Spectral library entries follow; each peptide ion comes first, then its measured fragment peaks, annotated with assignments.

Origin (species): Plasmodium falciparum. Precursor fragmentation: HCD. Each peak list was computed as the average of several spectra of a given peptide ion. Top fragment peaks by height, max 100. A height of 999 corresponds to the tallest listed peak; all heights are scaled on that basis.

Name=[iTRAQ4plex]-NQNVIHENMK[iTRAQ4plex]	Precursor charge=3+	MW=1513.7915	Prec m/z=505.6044
m/z (Th),int,ion
110.071,422,Imm-H
136.076,75,
138.066,21,
145.109,179,intact tag
155.081,15,
156.077,19,
158.092,28,
166.061,34,
175.119,113,
188.151,18,
221.104,46,
225.098,21,
226.083,37,
228.183,58,
235.119,24,
239.114,48,int HE-CO
243.109,46,int QN
246.193,28,
249.099,51,int HE-H2O
251.151,28,int IH
259.152,107,b1
260.137,29,y3-NH3++
266.125,14,
267.109,91,int HE
289.162,30,
291.215,447,y1
301.199,75,
363.142,73,int HEN-H2O
370.257,22,
381.152,26,int HEN
383.693,48,
387.212,94,b2
388.270,56,
390.284,21,
392.197,17,
392.264,29,
401.704,190,y5++
402.248,26,
404.299,25,
411.739,23,
418.204,42,
419.264,47,
422.256,282,y2
425.737,97,b6++
433.263,34,
456.223,26,
473.259,77,a3
476.287,22,
484.288,60,
489.281,25,
490.283,78,
490.518,35,
490.759,36,
499.933,97,precursor-NH3+++
500.264,103,precursor-NH3+++ 13C
501.255,749,b3
509.296,21,
512.194,22,int HENM
519.273,103,y3-NH3
533.281,20,
534.296,36,
536.299,573,y3
546.824,24,
547.278,60,b8++
555.263,81,
572.328,231,a4
598.319,52,
600.323,999,b4
628.342,25,
647.332,200,y4-H2O
648.325,87,y4-H2O 13C
663.336,36,
665.342,578,y4
670.289,35,
677.844,23,
685.412,46,a5
685.854,80,
696.382,32,b5-NH3
711.402,21,
713.408,479,b5
783.376,28,
800.396,33,
802.401,331,y5
866.414,22,
915.485,66,y6
//
Certainty: 0.99

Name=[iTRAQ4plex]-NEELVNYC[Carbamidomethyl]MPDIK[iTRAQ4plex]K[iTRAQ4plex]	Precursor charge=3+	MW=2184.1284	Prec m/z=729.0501
m/z (Th),int,ion
110.071,272,
127.086,54,
129.102,49,
133.043,303,Imm-C(cam)
136.075,788,Imm-Y
145.108,339,intact tag
159.091,31,
162.134,28,
163.086,52,
175.118,59,
181.097,96,
185.164,30,
191.081,46,
213.086,63,int PD
214.118,99,int VN
215.138,39,int EL-CO
216.079,62,
216.097,39,
226.118,30,
228.182,148,
230.076,54,
231.156,40,a1
233.091,46,
243.133,30,int EL
244.092,120,
246.192,34,
250.118,115,int NY-CO
253.092,94,
259.092,51,int EE
259.151,207,b1
264.083,32,
278.112,71,int NY
281.070,29,
282.208,55,y2++
289.209,33,
291.214,782,y1
298.096,70,
301.113,39,
301.198,169,
306.107,37,
324.100,53,int YC[Carbamidomethyl]
326.170,33,int PDI
330.108,30,
338.250,28,
338.750,582,y3++
347.134,93,
356.107,30,
360.199,73,a2
373.134,144,
377.181,42,int VNY
386.288,40,int IK[iTRAQ4plex]
388.194,197,b2
396.264,37,y4++
404.298,115,
413.123,71,
419.309,83,
420.256,28,
438.143,69,int NYC[Carbamidomethyl]
444.790,392,y5++
454.277,187,
486.219,39,
489.242,94,a3
497.247,54,
500.210,30,b3-NH3
501.314,30,int DIK[iTRAQ4plex]
503.750,32,
510.311,54,y6++
517.236,872,b3
528.150,35,
529.310,42,
532.195,30,
532.393,117,
555.325,148,
563.411,447,y2
570.373,43,
587.363,51,
590.325,29,y7++
598.367,119,int PDIK[iTRAQ4plex]
602.325,130,a4
612.310,36,b4-H2O
616.378,70,
629.321,32,
630.320,999,b4
674.396,32,
675.218,53,
676.495,482,y3
686.418,34,
701.394,49,
741.403,140,
744.472,109,
791.522,117,y4
815.438,38,a6
843.431,457,b6
856.430,120,
887.575,42,
888.574,646,y5
1006.494,98,b7
1019.614,117,y6
1075.514,36,
1179.642,65,y7
//
Certainty: 0.99

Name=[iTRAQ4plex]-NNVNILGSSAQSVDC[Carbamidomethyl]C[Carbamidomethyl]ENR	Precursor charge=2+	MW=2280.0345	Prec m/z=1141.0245
m/z (Th),int,ion
110.072,47,
129.103,15,
133.044,17,Imm-C(cam)
136.076,32,
145.109,100,intact tag
147.113,16,
158.093,29,y1-NH3
175.120,113,y1
184.072,20,
200.140,16,int NI-CO
212.068,19,
212.104,33,
214.120,23,int NV
216.099,16,int QS
226.084,17,int EN-H2O
228.135,19,int NI
229.094,30,
230.079,19,
231.159,25,a1
244.094,23,int EN
246.158,28,
259.154,192,b1
261.157,15,
272.137,43,y2-NH3
274.153,73,
283.142,48,
289.163,136,y2
291.216,121,
311.173,32,
345.202,62,a2
373.197,391,b2
374.179,14,
378.248,59,
384.153,17,
387.237,151,
404.301,22,
405.262,23,
418.206,22,y3
424.220,35,
427.244,18,
444.271,243,a3
472.266,356,b3
472.325,41,
489.284,22,
491.334,27,
500.323,123,
511.254,20,
529.263,18,
541.288,31,
558.314,58,a4
561.212,22,y4-NH3
569.283,78,b4-NH3
578.238,37,y4
585.308,24,
586.310,837,b4
607.358,36,
629.366,94,
647.259,39,
654.375,21,
671.400,100,a5
681.382,14,b5-H2O
682.369,26,b5-NH3
699.394,336,b5
704.410,133,
721.245,46,y5-NH3
738.269,424,y5
743.408,66,
783.451,38,
784.440,38,
795.454,16,b6-NH3
799.460,48,
801.462,999,
812.480,75,b6
836.276,23,y6-NH3
840.426,15,
853.296,64,y6
857.450,63,
869.502,32,b7
900.529,56,
952.364,23,y7
954.465,22,
971.497,83,
1028.528,23,
1039.396,62,y8
1054.533,28,
1055.523,43,
1072.544,87,
1133.018,19,
1150.433,18,y9-NH3
1167.453,22,y9
1210.694,27,
1238.490,39,y10
1325.527,50,y11
1382.710,39,
1412.559,40,y12
1452.558,22,y13-NH3
1469.580,162,y13
1582.664,103,y14
1695.745,19,y15
1809.788,33,y16
//
Certainty: 0.99

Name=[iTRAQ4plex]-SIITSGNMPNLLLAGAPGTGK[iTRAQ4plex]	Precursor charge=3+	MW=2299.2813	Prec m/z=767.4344
m/z (Th),int,ion
110.072,37,
127.087,17,int PG-CO
129.103,16,
136.076,41,
145.109,63,intact tag
155.082,25,int PG
157.133,11,int LA-CO
167.082,44,
172.072,11,int GN
175.119,19,
184.108,54,int PN-CO
185.128,17,int LA
197.129,12,
199.181,24,int II-CO
200.139,14,int NL-CO
201.124,15,
204.146,11,a1
212.103,366,int PN
227.176,23,int II
228.134,22,int NL
228.182,31,
232.141,49,b1
238.119,11,int PGT-H2O
242.150,50,int LAG
256.130,20,int PGT
280.166,36,
285.193,16,
291.215,179,y1
293.178,32,y5-H2O++
297.193,59,
302.184,69,y5++
307.176,12,
313.187,17,int LAGA
317.231,20,a2
325.188,160,int PNL
343.143,21,int NMP
345.226,127,b2
348.237,172,y2
393.250,26,
404.299,25,
405.259,10,
409.232,17,
410.276,11,
427.243,12,
430.315,41,a3
431.274,20,y3-H2O
438.272,34,int PNLL
449.285,110,y3
458.311,185,b3
466.239,14,
474.751,48,
488.295,24,y4-H2O
491.193,11,
506.306,129,y4
515.331,12,
523.279,21,
541.352,65,b4-H2O
559.363,55,b4
567.339,26,
571.787,19,
580.299,32,
585.349,70,y5-H2O
598.841,12,
601.356,33,
602.360,36,
603.360,999,y5
610.369,34,
627.291,12,
627.834,14,
628.330,33,
628.381,20,y12++
636.341,17,
636.842,288,
646.391,32,b5
656.387,11,y6-H2O
674.397,89,y6
685.404,37,b6-H2O
693.387,11,
703.412,37,b6
713.408,15,y7-H2O
731.419,227,y7
772.433,14,
789.461,35,a7
799.447,16,y15++
802.456,158,y8
815.374,16,
815.454,10,
816.455,12,
817.455,329,b7
915.540,79,y9
920.501,35,a8
930.484,14,b8-H2O
931.475,10,b8-NH3
946.490,15,
947.493,17,
948.496,349,b8
1028.628,15,y10
1142.564,20,b10-NH3
1159.592,79,b10
1272.678,40,b11
//
Certainty: 0.99